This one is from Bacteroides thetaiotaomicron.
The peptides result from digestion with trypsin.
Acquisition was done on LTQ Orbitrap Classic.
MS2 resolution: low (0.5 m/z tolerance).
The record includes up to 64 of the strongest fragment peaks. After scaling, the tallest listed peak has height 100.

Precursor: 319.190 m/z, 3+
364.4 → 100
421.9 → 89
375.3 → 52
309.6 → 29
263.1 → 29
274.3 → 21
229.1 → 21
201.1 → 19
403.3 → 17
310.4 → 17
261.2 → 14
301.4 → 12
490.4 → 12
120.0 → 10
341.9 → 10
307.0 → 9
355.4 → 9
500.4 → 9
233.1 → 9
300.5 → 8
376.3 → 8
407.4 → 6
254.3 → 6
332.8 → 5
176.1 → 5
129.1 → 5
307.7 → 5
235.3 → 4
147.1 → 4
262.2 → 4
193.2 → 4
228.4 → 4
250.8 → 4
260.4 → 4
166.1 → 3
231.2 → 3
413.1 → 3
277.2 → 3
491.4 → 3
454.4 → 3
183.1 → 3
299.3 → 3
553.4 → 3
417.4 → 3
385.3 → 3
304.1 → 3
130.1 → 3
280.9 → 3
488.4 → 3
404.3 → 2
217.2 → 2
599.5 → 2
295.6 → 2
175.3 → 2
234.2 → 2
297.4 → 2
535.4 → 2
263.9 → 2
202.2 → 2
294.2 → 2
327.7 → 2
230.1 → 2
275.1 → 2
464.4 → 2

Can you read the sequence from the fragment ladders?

The precursor appears at m/z 319.190 with charge 3+; its neutral mass is 954.548 Da.

y ions: C-terminus first, starting mass water plus a proton (19.018):
y1 175.3: +156.3 = R
y2 274.3: +99.0 = V
y3 403.3: +129.0 = E
y5 599.5: +196.2 = tentatively P + V, order unknown
From the last y ion to the whole peptide (MH+): 356.1 = an open gap

b series read N-terminus first; origin at a proton (1.007):
b2 229.1: +228.1 = tentatively D + L/I, or E + V, or M + P, or N + N, order unknown
b4 454.4: +225.3 = tentatively K/Q + P, order unknown
b5 553.4: +99.0 = V
From the last b ion up to MH+ less water: 384.1 = an open gap

The complement of y 599.5 lies 128.0 from b 229.1: K/Q
The complement of y 599.5 lies 97.3 from b 454.4: P

From these steps alone: [gap 228.1](K/Q)PVEVR.

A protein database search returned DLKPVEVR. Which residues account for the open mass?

- DL: calculated 228.111, observed 228.1
Peptide mass: 954.550 Da (calculated).

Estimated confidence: 98%
Labelled peaks:
y1 175.3
y2 274.3
y3 403.3
y5 599.5
y6^2+ 364.4
b2 229.1
b4 454.4
b5 553.4
b6^2+ 341.9
y6-H2O^2+ 355.4
a2 201.1
y3 13C 404.3